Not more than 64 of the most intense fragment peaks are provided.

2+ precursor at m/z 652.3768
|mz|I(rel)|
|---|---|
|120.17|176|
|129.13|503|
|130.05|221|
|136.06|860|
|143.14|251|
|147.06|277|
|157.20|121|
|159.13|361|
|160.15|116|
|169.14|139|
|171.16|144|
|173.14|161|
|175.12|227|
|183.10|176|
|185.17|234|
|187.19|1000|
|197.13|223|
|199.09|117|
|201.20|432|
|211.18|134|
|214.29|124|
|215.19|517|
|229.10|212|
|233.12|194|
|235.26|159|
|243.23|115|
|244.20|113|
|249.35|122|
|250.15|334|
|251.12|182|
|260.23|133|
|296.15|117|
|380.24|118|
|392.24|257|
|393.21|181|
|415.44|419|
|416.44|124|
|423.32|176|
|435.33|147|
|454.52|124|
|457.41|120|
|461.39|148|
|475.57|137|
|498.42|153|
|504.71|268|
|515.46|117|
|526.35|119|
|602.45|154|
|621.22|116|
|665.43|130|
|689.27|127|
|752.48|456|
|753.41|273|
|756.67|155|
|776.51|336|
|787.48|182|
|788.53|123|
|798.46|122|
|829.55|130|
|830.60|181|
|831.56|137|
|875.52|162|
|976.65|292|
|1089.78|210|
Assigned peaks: y1 147.06, y4 461.39, y7 776.51, y8 875.52, y9 976.65, y10 1089.78, b2 215.19, y1-H2O 129.13, b2-H2O 197.13, a2 187.19
Peptide matches:
1. TIITVSEVQVSK | high
Calculated monoisotopic mass: 1302.7395 Da; Share of listed intensity explained: 26%; Protein match: Ribosome-binding factor A (rbfA, P57457); Residues: 34-45

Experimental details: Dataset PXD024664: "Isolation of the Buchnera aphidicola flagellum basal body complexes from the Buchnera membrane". Taxonomy: Buchnera aphidicola str. APS (Acyrthosiphon pisum). Tests a procedure to isolate flagellum basal body complexes from the membrane of the aphid endosymbiont Buchnera aphidicola. Samples were taken at five successive purification steps (lysate, pH 10, first spin, third spin, final pellet) and analysed by proteomics to follow the enrichment of flagellum-related proteins. Experimental condition: strain: APS (symbiont of Acyrthosiphon pisum); material: Buchnera cells isolated from pea aphids; host: Acyrthosiphon pisum line LSR1, 4th instar. Digestion enzyme: trypsin. Mass spectrometer used: Orbitrap Fusion. Fragment tolerance: 0.5 m/z.